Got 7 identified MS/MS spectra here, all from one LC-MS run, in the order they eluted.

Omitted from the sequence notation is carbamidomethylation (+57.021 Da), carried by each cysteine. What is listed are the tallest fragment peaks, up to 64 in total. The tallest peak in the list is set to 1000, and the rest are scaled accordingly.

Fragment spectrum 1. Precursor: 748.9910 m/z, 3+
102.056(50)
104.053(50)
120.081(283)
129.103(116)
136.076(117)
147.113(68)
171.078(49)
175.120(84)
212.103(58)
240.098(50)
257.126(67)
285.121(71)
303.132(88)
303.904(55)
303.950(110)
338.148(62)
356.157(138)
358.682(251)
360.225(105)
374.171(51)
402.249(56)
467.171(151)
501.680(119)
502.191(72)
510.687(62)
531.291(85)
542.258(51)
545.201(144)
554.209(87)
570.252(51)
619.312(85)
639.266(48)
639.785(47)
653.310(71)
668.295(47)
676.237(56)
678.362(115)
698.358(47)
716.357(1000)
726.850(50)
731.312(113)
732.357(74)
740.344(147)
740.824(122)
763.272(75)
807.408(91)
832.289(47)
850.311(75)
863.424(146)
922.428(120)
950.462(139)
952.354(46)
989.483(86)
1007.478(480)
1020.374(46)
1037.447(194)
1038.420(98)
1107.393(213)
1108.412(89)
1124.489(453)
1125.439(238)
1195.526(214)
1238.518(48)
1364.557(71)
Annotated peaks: 147.113 = y1 +K, 360.225 = y4 +GGV, 619.312 = y7 +GSD, 716.357 = y8 +P, 358.682 = y8 2+, 863.424 = y9 +F, 950.462 = y10 +S, 1007.478 = y11 +G, 676.237 = b5, 763.272 = b6 +S, 850.311 = b7 +S, 1238.518 = b11, 129.103 = y1-H2O, 698.358 = y8-H2O, 989.483 = y11-H2O, 832.289 = b7-H2O, 467.171 = b8-H2O 2+, 1020.374 = b9-H2O, 510.687 = b9-H2O 2+, 1107.393 = b10-H2O, 554.209 = b10-H2O 2+, 639.266 = b12-H2O 2+, 1364.557 = b13-H2O, 102.056 = Imm-E, 120.081 = Imm-F
Leading candidate: RDDECSSTSSLGSFPGSDGGVK 0.90
Monoisotopic mass: 2243.9601 Da; Protein: Ubiquitin carboxyl-terminal hydrolase 4 (Usp4, P35123)

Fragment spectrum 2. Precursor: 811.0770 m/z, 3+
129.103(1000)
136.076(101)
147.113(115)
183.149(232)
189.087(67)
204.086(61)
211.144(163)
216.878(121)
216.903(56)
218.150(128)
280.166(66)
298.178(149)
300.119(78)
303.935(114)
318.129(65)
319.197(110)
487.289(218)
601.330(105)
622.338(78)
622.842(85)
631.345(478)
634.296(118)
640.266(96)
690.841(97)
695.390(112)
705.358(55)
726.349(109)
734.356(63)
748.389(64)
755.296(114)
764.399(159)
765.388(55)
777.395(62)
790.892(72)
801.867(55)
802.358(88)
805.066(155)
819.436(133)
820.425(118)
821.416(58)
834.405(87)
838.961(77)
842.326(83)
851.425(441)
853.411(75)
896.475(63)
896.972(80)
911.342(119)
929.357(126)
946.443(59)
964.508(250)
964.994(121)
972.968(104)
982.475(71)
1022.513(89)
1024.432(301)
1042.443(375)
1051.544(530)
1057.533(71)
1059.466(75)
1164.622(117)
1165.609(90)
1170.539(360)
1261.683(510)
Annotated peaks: 147.113 = y1 +K, 218.150 = y2 +A, 319.197 = y3 +T, 487.289 = y5 +PA, 601.330 = y6 +N, 764.399 = y7 +Y, 851.425 = y8 +S, 964.508 = y9 +I, 1051.544 = y10 +S, 1164.622 = y11 +L, 1261.683 = y12 +P, 631.345 = y12 2+, 695.390 = y13 2+ +K, 838.961 = y16 2+ +SSL, 896.475 = y17 2+ +D, 777.395 = y22 3+, 189.087 = b2 +TS, 318.129 = b3 +E, 640.266 = b6 +ANH, 755.296 = b7 +D, 842.326 = b8 +S, 929.357 = b9 +S, 1042.443 = b10 +L, 1170.539 = b11 +K, 634.296 = b12 2+ +P, 690.841 = b13 2+ +L, 734.356 = b14 2+ +S, 790.892 = b15 2+ +I, 834.405 = b16 2+ +S, 972.968 = b18 2+ +YN, 129.103 = y1-H2O, 622.338 = y12-H2O 2+, 300.119 = b3-H2O, 911.342 = b9-H2O, 1024.432 = b10-H2O, 805.066 = precursor-H2O 3+, 183.149 = internal PL-CO, 211.144 = internal PL, 280.166 = internal PLS-H2O, 298.178 = internal PLS, 136.076 = Imm-Y, 622.842 = y12-H2O 2+ M+1, 896.972 = y17 2+ M+1
Leading candidate: TSEANHDSSLKPLSISYNPATAK 0.99
Monoisotopic mass: 2430.2027 Da; Protein: Carbonic anhydrase 1 (Ca1, P13634)

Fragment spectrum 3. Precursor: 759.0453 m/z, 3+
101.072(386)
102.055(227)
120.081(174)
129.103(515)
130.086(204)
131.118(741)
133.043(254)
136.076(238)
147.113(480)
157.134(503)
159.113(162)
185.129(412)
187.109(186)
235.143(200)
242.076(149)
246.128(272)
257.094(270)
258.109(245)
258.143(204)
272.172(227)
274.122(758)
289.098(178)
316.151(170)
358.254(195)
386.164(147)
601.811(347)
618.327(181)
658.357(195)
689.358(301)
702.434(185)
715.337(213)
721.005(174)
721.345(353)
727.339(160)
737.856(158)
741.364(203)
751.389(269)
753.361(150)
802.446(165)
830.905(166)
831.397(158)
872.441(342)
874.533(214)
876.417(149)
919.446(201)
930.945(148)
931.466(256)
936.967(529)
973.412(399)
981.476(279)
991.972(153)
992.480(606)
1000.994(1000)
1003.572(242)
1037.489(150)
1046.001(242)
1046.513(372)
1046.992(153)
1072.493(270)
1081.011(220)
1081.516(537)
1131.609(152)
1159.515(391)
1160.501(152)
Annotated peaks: 147.113 = y1 +K, 737.856 = y12 2+, 830.905 = y13 2+ +W, 930.945 = y15 2+ +SL, 981.476 = y16 2+ +T, 1046.001 = y17 2+ +E, 1081.516 = y18 2+ +A, 721.345 = y18 3+, 185.129 = b2 +LA, 715.337 = b12 2+, 129.103 = y1-H2O, 130.086 = y1-NH3, 258.143 = y2-H2O, 1037.489 = y17-NH3 2+, 991.972 = b17-NH3 2+, 157.134 = a2, 753.361 = precursor-NH3 3+, 102.055 = Imm-E, 120.081 = Imm-F
Leading candidate: LAETSLWHNEFTKEELAEK 0.90 / LCQENQWLRDELANTQQK via the M+1 peak 0.05
The evidence is split between these peptides.
Monoisotopic mass: 2274.1168 Da; Protein: GRIP and coiled-coil domain-containing protein 2 (Gcc2, Q8CHG3)

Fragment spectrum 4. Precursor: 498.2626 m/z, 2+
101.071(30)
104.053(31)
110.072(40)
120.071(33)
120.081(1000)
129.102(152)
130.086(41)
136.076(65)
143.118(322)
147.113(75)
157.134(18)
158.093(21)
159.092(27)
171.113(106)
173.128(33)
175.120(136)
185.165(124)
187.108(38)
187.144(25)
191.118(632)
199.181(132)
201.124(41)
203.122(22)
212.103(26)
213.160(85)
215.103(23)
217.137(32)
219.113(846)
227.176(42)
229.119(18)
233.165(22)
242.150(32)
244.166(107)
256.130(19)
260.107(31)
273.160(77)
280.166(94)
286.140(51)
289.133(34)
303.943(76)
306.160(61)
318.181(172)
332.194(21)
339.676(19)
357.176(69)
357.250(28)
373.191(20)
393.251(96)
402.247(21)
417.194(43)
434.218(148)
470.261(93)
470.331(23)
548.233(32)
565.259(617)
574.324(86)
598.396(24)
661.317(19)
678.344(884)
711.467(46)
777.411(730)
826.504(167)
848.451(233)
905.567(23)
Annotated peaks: 175.120 = y1 +R, 306.160 = y2 +M, 434.218 = y3 +Q, 565.259 = y4 +M, 678.344 = y5 +L, 339.676 = y5 2+, 777.411 = y6 +V, 848.451 = y7 +A, 219.113 = b2 +FA, 318.181 = b3 +V, 158.093 = y1-NH3, 289.133 = y2-NH3, 417.194 = y3-NH3, 548.233 = y4-NH3, 661.317 = y5-NH3, 191.118 = a2, 185.165 = internal VL-CO, 213.160 = internal VL, 260.107 = internal MQ, 373.191 = internal LMQ, 101.071 = Imm-Q, 104.053 = Imm-M, 120.081 = Imm-F
Leading candidate: FAVLMQMR 0.99
Monoisotopic mass: 994.5092 Da; Protein: U8 snoRNA-decapping enzyme (Nudt16, Q6P3D0)
Probably co-isolated: AVDLQILPK, charge 2, m/z 498.81; its peaks: 147.113 = y1, 171.113 = b2, 244.166 = y2, 286.140 = b3, 357.250 = y3, 470.331 = y4, 598.396 = y5, 826.504 = y7

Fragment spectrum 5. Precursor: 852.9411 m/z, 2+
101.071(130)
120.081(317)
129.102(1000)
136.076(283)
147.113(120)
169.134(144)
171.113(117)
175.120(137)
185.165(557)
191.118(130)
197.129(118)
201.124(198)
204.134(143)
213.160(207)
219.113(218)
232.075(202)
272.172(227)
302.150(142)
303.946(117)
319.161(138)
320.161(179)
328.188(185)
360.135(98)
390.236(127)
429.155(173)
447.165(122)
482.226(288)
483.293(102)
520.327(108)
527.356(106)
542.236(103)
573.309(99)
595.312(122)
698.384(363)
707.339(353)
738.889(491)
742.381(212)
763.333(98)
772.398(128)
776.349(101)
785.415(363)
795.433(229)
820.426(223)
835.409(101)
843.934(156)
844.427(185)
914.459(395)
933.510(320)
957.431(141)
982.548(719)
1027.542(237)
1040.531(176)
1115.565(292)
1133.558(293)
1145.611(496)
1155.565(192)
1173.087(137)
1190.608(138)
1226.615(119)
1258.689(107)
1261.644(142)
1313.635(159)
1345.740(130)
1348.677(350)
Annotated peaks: 147.113 = y1 +K, 390.236 = y4 +GSV, 707.339 = y7 +GME, 820.426 = y8 +L, 933.510 = y9 +L, 1261.644 = y12 +DNV, 1348.677 = y13 +S, 738.889 = y14 2+ +K, 795.433 = y15 2+ +I, 129.102 = y1-H2O, 201.124 = a2, 843.934 = precursor-H2O 2+, 844.427 = precursor-NH3 2+
Leading candidate: DIKSDNVLLGMEGSVK 0.90
Monoisotopic mass: 1703.8764 Da; Protein: Serine/threonine-protein kinase PAK 2 (Pak2, Q8CIN4)
Probably co-isolated: FATASADGQIFIYDGK, charge 2, m/z 852.42; its peaks: 204.134 = y2, 219.113 = b2, 319.161 = y3, 320.161 = b3, 482.226 = y4, 595.312 = y5, 742.381 = y6, 1155.565 = y10, 1313.635 = y12

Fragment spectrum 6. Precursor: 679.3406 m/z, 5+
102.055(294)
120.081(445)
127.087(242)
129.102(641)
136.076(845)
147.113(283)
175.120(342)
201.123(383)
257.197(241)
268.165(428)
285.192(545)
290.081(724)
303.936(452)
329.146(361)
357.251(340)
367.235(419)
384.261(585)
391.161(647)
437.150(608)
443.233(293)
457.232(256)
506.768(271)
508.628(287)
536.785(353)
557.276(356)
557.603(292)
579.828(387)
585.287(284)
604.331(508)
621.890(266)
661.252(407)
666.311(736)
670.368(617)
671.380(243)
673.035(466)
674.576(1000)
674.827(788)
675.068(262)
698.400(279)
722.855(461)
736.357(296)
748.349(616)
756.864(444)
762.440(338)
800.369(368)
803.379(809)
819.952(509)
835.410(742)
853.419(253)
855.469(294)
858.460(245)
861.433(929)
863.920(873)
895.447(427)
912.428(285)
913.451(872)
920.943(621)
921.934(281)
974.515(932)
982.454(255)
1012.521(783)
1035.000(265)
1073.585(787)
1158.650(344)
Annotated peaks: 175.120 = y1 +R, 803.379 = y7, 666.311 = y11 2+, 722.855 = y12 2+ +L, 835.410 = y14 2+ +PQ, 557.276 = y14 3+, 863.920 = y15 2+ +G, 920.943 = y16 2+ +N, 1035.000 = y18 2+ +DL, 585.287 = b5, 800.369 = b8 +GAS, 913.451 = b9 +L, 457.232 = b9 2+, 1012.521 = b10 +V, 506.768 = b10 2+, 912.428 = y16-NH3 2+, 895.447 = b9-H2O, 329.146 = internal GGVD, 102.055 = Imm-E, 136.076 = Imm-Y
Leading candidate: YQGHVGASLVVGGVDLNGPQLYEVHPHGSYSR 0.90
Monoisotopic mass: 3391.6698 Da

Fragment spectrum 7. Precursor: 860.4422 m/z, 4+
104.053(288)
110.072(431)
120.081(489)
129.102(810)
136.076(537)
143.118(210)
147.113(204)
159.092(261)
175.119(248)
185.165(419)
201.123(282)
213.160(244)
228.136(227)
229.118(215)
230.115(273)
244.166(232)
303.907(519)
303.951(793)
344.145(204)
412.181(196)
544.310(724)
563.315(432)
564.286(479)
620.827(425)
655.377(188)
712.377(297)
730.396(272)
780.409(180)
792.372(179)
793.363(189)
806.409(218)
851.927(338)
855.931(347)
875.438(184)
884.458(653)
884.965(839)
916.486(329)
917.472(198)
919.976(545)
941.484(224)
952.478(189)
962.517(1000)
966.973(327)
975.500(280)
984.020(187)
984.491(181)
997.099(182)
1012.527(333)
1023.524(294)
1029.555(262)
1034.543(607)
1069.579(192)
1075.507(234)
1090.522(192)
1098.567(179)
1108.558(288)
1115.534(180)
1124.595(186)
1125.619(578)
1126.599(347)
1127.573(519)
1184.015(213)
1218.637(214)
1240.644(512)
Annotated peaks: 147.113 = y1 +K, 544.310 = y5, 1125.619 = y10, 563.315 = y10 2+, 806.409 = y14 2+, 884.458 = y16 2+ +GV, 919.976 = y17 2+ +A, 984.020 = y18 2+ +Q, 1034.543 = y19 2+ +T, 229.118 = b2 +ID, 344.145 = b3 +D, 941.484 = b8, 1012.527 = b9 +A, 1127.573 = b10 +D, 564.286 = b10 2+, 1240.644 = b11 +L, 620.827 = b11 2+, 129.102 = y1-H2O, 875.438 = y16-H2O 2+, 975.500 = y18-NH3 2+, 792.372 = b14-NH3 2+, 201.123 = a2, 855.931 = precursor-H2O 4+, 228.136 = internal AGV, 104.053 = Imm-M, 884.965 = y16 2+ M+1
Leading candidate: IDDLEKNIADLMTQAGVEELDPENKIPTAQK 0.90
Monoisotopic mass: 3437.7236 Da; Protein: Heat shock factor-binding protein 1 (Hsbp1, Q9CQZ1)

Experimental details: The sample was prepared from Mus musculus. Experimental condition: genotype: wild type; health: healthy. Protein cleavage by trypsin. Precursors were fragmented using HCD; instrument: Q Exactive HF-X.